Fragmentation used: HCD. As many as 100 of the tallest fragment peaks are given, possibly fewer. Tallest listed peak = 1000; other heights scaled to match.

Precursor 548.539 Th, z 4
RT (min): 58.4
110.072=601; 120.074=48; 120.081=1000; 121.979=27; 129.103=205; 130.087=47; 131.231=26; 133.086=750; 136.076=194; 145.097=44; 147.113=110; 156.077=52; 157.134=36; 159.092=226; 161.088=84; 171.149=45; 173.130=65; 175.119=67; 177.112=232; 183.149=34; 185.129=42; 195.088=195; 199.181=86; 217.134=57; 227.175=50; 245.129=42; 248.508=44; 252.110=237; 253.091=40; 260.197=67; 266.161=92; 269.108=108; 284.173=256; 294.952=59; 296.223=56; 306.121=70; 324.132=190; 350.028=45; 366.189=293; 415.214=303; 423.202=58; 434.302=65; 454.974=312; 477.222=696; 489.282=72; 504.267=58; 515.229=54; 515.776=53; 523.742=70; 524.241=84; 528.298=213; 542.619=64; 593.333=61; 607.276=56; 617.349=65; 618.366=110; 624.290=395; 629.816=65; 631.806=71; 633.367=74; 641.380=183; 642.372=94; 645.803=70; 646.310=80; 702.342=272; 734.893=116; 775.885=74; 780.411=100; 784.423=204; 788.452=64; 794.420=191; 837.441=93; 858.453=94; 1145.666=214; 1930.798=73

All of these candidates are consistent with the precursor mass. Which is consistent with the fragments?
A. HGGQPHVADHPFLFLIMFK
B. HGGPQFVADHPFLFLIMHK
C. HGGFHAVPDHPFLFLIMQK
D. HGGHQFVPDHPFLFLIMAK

The answer is B.

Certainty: 0.99
Ions assigned:
110.07	imm. H
120.08	imm. F
129.10	y1-18
130.09	y1-17
147.11	y1
195.09	b2
199.18	LI-28 internal
217.13	PF-28 internal
227.18	LI internal
245.13	PF internal
252.11	b3
253.09	DH internal
266.16	y2-18
269.11	MH internal
284.17	y2
324.13	ADH internal
415.21	y3
423.20	VADH internal
477.22	b5
515.23	b10-17(2+)
523.74	b10(2+)
524.24	b10(2+) iso1
528.30	y4
618.37	PFLFL internal
624.29	b6
641.38	y5
645.80	b12(2+)
646.31	b12(2+) iso1
702.34	b13(2+)
734.89	y12(2+)
775.89	b14(2+)
784.42	y13(2+)
788.45	y6
1145.67	y9